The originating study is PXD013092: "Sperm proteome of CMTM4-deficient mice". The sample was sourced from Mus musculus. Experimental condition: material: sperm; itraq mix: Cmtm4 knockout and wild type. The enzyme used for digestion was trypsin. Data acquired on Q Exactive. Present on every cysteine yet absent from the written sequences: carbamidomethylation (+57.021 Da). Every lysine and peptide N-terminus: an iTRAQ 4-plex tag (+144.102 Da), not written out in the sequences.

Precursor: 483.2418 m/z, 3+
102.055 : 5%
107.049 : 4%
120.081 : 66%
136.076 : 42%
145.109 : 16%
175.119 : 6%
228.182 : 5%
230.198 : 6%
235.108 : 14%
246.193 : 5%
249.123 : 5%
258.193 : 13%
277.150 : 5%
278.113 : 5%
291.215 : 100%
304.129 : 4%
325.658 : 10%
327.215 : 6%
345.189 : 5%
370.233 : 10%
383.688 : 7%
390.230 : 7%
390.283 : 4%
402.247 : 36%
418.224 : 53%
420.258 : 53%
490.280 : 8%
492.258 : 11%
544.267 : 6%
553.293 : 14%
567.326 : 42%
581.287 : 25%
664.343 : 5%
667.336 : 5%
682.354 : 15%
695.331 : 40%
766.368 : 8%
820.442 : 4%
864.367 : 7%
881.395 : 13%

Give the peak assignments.
y1+ +K 291.215, y2+ +E 420.258, y3+ +F 567.326, y4+ +D 682.354, b1+ +L 258.193, b2+ +C 418.224, b3+ +Y 581.287, b4+ +N 695.331, b5+ +A 766.368, b6+ +D 881.395, y2-H2O+ 402.247, y4-H2O+ 664.343, b6-NH3+ 864.367, a1+ 230.198, a2+ 390.230, a3+ 553.293, a4+ 667.336, int. YN 278.113, immonium E 102.055, immonium F 120.081, immonium Y 136.076, whole tag 145.109

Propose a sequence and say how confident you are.
LCYNADFEK
Estimated confidence: almost certain

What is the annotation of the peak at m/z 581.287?
You are looking at b3+ at m/z 581.287, which corresponds to the first 3 residues (LCY), charge 1+.

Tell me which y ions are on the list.
y1, y2, y3 and y4.